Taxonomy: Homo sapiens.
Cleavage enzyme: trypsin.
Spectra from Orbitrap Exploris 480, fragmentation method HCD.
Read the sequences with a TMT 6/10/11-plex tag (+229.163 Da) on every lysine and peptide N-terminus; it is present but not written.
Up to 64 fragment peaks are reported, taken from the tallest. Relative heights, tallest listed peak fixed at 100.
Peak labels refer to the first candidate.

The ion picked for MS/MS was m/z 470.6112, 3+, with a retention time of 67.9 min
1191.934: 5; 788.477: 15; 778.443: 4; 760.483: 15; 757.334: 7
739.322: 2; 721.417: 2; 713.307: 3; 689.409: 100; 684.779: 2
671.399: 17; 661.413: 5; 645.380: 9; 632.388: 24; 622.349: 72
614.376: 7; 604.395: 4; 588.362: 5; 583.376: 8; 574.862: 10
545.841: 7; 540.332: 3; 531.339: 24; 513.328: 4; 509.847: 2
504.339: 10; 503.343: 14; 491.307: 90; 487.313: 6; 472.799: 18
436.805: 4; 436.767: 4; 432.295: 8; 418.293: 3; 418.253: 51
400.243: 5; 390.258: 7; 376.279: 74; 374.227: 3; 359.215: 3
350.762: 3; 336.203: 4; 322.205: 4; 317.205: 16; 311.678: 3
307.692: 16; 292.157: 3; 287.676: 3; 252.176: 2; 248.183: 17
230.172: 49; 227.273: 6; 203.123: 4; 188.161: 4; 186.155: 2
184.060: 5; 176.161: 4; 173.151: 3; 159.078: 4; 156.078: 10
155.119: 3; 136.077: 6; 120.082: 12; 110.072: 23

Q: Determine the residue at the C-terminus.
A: That is lysine (K).

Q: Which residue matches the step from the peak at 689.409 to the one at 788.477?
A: The spacing comes out at 99.068. That corresponds to valine (V), residue mass 99.068.

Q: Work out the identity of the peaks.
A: {"689.409": "b5", "491.307": "y2", "376.279": "y1", "622.349": "y3", "418.253": "b2", "230.172": "tag ion", "531.339": "b3", "632.388": "b4", "671.399": "b5-H2O", "317.205": "b1", "788.477": "b6", "760.483": "a6", "503.343": "a3", "614.376": "b4-H2O", "390.258": "a2", "400.243": "b2-H2O", "661.413": "a5", "778.443": "y5", "513.328": "b3-H2O", "159.078": "int. TG", "604.395": "a4", "311.678": "y3(2+)", "721.417": "y4"}

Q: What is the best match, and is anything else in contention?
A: STITGVMDK - 0.99

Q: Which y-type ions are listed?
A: y1, y2, y3, y4 and y5.